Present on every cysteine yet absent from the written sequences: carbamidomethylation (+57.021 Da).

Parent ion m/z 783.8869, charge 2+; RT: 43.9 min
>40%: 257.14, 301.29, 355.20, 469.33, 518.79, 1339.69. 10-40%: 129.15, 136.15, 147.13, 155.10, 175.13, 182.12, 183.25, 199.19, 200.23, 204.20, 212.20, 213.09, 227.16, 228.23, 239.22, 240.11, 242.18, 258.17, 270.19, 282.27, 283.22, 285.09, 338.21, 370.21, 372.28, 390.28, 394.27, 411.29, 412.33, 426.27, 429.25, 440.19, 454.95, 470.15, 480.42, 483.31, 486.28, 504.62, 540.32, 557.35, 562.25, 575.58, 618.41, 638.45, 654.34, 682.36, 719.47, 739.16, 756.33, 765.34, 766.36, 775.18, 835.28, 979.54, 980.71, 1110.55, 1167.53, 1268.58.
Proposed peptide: QVATGMGSNQITFGR
Confidence: 99%
Elemental formula: C65H107N21O22S
Share of listed intensity explained: 21%
Backbone bonds with an ion: 7 of 14
Protein match: Epsin-2 (EPN2, O95208)
Position in protein: 156-170
Organism: Homo sapiens
Neutral mass: 1565.759 Da
Residues whose order the peaks leave open: Q1-V2, G7-I11, T12-G14
Assignments: 1339.69 is y13; 1167.53 is y11; 979.54 is y9; 200.23 is a2; 175.13 is y1; 1268.58 is y12; 480.42 is y4; 372.28 is a4; 1110.55 is y10; 440.19 is b5-NH3; 429.25 is a5; 775.18 is parent-H2O^2; 980.71 is y9 isotope

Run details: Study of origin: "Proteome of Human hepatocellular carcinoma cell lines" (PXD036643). Taxonomy: Homo sapiens. Sample details: run type: fraction series; strain: HCCLM3; material: cultured cells; health: hepatocellular carcinoma; medium: DMEM with 10% fetal bovine serum; extract: whole-cell lysate tryptic peptides, high-pH reversed-phase fractionated; fraction: 6. Protein cleavage by trypsin. Instrument and fragmentation method: Q Exactive HF, HCD. MS2 resolution: low (0.5 m/z tolerance).